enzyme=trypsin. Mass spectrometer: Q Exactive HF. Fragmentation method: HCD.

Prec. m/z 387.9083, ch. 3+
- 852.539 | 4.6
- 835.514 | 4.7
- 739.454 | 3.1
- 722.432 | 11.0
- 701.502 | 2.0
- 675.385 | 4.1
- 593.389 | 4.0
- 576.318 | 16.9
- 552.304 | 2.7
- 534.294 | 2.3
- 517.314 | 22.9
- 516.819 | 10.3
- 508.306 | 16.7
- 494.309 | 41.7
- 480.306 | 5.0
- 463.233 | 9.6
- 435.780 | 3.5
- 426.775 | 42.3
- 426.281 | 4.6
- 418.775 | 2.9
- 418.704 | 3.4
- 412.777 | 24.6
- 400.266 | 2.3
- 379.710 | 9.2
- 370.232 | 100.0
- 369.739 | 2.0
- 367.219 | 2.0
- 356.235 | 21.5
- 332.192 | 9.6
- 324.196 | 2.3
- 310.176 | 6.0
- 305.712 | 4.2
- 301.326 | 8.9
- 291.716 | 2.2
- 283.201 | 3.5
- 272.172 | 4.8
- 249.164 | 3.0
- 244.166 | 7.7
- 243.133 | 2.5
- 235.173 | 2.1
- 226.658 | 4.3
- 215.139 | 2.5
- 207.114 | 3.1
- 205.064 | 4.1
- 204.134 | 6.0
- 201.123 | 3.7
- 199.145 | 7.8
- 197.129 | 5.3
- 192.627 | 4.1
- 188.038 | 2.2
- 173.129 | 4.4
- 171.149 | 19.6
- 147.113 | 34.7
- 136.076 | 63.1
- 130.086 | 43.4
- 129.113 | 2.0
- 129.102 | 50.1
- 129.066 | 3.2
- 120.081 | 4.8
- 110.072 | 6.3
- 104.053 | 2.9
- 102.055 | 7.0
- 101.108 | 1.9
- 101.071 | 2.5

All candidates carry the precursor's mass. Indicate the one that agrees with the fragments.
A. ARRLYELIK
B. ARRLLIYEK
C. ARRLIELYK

The answer is C, ARRLIELYK.

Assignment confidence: 0.99
Ion assignments: 101.108 imm. K, 102.055 imm. E, 129.102 y1-H2O, 129.113 imm. R, 130.086 y1-NH3, 136.076 imm. Y, 147.113 y1, 192.627 b3^2+, 215.139 int. IE-CO, 243.133 int. IE, 305.712 b5^2+, 310.176 y2, 324.196 y5-H2O^2+, 367.219 b3-NH3, 370.232 b6^2+, 426.775 b7^2+, 480.306 b4-NH3, 508.306 b8^2+, 534.294 y4-H2O, 552.304 y4, 593.389 b5-NH3, 722.432 b6-NH3, 739.454 b6, 835.514 b7-NH3, 852.539 b7